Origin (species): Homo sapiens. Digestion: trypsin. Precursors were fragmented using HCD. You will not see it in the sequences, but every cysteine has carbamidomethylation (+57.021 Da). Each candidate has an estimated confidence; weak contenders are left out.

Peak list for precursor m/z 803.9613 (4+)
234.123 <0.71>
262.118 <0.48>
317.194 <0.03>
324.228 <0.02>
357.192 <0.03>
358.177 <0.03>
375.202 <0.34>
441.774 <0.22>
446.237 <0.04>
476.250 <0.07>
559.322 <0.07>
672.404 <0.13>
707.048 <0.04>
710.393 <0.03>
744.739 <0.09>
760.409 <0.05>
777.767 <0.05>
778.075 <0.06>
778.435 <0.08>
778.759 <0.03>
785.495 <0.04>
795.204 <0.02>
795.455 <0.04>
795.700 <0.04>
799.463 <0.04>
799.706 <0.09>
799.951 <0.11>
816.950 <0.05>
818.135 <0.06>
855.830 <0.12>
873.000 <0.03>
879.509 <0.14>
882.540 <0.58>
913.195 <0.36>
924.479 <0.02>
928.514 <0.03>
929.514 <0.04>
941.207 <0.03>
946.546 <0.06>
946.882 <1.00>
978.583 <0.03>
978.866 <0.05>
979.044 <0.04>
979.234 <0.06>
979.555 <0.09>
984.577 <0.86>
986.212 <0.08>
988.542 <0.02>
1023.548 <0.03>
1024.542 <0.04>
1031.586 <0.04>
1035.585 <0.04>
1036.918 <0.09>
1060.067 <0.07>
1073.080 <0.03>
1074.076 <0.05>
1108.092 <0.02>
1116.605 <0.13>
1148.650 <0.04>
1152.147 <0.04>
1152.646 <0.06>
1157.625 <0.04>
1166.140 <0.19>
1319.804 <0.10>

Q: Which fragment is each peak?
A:
946.882: y26^3
984.577: y27^3
234.123: a2
882.540: y8
262.118: b2
913.195: y25^3
375.202: b3
441.774: y8^2
1166.140: b21^2
879.509: y24^3
1116.605: b20^2
672.404: y6
855.830: y23^3
799.951: precursor-NH3^4+i
1319.804: y12
744.739: b20^3
799.706: precursor-NH3^4
559.322: y5
1060.067: b19^2
476.250: b4
818.135: y22^3
946.546: y17^2
777.767: b21^3
707.048: b19^3
785.495: y7
446.237: y4
1031.586: y19^2
1148.650: y21^2
1157.625: b21-NH3^2
357.192: b3-H2O
317.194: y3
358.177: b3-NH3
873.000: y16^2
1108.092: b20-NH3^2
324.228: internal PIL

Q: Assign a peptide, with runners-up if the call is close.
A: NFLTTAIRPHGIFGPRDPQLVPILIEAAR (strong, 90%)